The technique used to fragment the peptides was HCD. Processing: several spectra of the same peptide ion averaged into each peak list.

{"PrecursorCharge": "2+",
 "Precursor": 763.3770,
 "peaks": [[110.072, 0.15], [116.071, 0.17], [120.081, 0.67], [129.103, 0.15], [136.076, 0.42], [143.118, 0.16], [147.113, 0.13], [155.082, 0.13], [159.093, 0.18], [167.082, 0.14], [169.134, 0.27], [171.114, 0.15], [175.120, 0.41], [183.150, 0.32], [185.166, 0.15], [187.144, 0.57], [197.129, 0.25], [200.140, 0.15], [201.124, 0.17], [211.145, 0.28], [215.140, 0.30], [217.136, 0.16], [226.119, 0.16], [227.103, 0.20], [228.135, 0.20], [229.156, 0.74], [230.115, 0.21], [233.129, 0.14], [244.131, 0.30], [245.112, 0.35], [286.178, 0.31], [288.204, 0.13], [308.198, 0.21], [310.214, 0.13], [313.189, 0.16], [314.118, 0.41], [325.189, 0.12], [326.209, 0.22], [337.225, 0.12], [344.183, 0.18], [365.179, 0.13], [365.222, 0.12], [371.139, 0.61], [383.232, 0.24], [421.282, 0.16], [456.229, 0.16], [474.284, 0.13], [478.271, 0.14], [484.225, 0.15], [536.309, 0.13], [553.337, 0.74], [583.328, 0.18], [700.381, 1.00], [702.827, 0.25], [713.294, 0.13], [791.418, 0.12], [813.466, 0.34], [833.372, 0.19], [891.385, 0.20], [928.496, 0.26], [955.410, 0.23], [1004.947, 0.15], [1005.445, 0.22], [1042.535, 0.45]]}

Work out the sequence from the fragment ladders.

Since the precursor at m/z 763.3770 has charge 2+, its neutral mass is 1524.739 Da.

Stepping through the y ions from the C-terminus, beginning from water plus a proton (19.018):
y1 175.120: +156.102 = R
y2 288.204: +113.084 = L/I
y3 474.284: +186.080 = W
y5 700.381: +226.097 = a gap consistent with E + P
y6 813.466: +113.085 = L/I
y7 928.496: +115.030 = D
y8 1042.535: +114.039 = N
The last y ion falls 483.21 short of MH+, which corresponds to an unread stretch

Reading from the N-terminal end, the b series starts at a proton (1.007):
b ion 314.118: +313.111 = an unread stretch
b ion 371.139: +57.021 = G
b ion 484.225: +113.086 = L/I
b ion 713.294: +229.069 = a gap consistent with D + N

These singly charged ions give only part of the sequence: [313.111]GLNDL[226.097]WLR. L = Leu or Ile.

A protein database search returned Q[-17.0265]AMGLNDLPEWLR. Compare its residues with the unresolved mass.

313.111: Q[-17.0265]AM, 313.110 by calculation
226.097: PE, 226.095 by calculation
The whole peptide comes to 1524.739 Da, against 1524.739 measured.

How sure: 0.99
Peak assignments: 175.12 (y1) | 288.20 (y2) | 474.28 (y3) | 700.38 (y5) | 813.47 (y6) | 928.50 (y7) | 1042.54 (y8) | 314.12 (b3) | 371.14 (b4) | 484.23 (b5) | 713.29 (b7) | 155.08 (a2) | 456.23 (a5) | 159.09 (imm. W)